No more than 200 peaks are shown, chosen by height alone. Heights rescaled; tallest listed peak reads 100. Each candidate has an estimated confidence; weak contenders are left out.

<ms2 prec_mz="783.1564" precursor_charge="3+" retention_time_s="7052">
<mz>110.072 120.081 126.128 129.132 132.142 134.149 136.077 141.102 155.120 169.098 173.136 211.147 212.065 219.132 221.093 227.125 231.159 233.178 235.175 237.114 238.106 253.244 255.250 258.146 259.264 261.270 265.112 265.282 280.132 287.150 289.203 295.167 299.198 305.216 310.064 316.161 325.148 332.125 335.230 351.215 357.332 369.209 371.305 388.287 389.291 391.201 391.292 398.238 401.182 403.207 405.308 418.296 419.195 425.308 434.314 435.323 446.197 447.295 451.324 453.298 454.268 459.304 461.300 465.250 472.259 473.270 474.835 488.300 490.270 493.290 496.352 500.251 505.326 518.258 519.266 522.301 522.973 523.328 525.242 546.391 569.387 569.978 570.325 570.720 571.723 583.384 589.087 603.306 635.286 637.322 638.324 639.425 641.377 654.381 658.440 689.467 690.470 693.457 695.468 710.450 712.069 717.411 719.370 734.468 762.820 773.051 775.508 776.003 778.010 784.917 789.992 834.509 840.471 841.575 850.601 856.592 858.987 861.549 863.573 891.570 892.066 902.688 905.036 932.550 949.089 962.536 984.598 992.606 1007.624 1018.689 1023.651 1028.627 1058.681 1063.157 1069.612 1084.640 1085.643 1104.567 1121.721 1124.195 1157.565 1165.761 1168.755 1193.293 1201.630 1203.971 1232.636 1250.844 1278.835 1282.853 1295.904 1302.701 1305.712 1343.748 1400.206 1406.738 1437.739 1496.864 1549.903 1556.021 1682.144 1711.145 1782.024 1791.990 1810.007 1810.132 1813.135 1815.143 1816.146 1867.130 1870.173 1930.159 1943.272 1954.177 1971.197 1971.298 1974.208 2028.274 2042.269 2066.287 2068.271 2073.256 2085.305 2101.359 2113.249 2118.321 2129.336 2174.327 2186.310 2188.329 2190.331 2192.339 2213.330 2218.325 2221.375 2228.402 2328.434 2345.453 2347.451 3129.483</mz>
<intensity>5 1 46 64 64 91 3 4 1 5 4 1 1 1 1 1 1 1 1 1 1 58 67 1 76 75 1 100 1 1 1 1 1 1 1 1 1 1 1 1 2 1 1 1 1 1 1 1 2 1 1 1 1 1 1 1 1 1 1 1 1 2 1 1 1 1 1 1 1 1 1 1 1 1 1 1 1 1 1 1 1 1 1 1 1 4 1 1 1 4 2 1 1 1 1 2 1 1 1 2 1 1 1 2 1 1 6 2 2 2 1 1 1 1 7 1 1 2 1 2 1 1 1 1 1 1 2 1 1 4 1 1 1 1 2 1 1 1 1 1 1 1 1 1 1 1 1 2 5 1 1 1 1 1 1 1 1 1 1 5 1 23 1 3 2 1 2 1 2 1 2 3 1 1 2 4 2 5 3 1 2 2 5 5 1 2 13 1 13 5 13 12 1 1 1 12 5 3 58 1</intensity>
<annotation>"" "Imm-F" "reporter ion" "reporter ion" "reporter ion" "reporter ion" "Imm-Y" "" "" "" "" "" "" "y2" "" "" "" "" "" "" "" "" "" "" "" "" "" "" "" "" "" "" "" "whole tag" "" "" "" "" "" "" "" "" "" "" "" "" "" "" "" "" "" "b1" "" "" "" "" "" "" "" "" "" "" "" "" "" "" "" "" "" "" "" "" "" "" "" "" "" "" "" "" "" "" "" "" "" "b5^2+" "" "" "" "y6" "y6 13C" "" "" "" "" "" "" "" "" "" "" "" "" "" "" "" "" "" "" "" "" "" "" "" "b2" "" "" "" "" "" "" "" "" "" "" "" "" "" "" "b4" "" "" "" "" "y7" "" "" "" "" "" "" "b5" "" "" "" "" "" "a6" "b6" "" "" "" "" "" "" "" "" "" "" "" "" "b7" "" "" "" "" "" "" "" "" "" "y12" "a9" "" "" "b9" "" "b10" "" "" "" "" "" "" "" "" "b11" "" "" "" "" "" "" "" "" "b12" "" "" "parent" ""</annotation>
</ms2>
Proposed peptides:
1) [TMTpro]-LK[TMTpro]PAFIK[TMTpro]PYGTVT	fairly confident
Mods: a TMTpro tag on the N-terminus, a TMTpro tag on K2 and a TMTpro tag on K7 | Theoretical neutral mass: 2346.4497 Da | Precursor error: -1.0 ppm | Matched intensity: 42% | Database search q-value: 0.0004 | Measured neutral mass: 2346.447 Da | Order taken from the database: P3-A4, P8-Y9

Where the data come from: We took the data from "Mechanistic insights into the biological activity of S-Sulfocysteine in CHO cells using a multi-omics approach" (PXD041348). The sample was obtained from Cricetulus griseus. Experimental condition: run type: fraction series; strain: CHO-K1 GS; material: cells; extract: tryptic peptides, high pH reversed-phase fraction; fraction: fraction 4. The digest was prepared with trypsin. The instrument used was timsTOF Pro.